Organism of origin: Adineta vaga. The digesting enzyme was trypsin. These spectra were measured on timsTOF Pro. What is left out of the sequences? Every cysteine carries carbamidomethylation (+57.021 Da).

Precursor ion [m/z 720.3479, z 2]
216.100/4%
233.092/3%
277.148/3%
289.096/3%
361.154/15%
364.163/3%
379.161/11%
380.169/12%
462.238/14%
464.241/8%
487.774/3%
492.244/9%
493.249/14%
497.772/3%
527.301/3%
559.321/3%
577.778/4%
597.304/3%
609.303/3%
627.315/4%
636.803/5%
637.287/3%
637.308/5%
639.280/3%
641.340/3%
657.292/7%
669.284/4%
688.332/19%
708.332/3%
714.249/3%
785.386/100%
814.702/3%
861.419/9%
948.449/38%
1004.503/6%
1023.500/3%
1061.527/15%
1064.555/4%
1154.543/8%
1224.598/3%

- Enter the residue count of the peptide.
  12 residues in total.

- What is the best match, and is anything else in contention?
  1) NTYIYPPEPSMK | firm, 99%

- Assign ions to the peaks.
  216.100 → b2
361.154 → b3-H2O
379.161 → b3
462.238 → y4
492.244 → b4
639.280 → int PPEPSM
688.332 → y6
785.386 → y7
948.449 → y8
1061.527 → y9
1224.598 → y10

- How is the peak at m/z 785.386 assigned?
  The ion y7 accounts for m/z 785.386: the last 7 residues (PPEPSMK), charge 1+.

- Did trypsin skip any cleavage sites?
  Zero.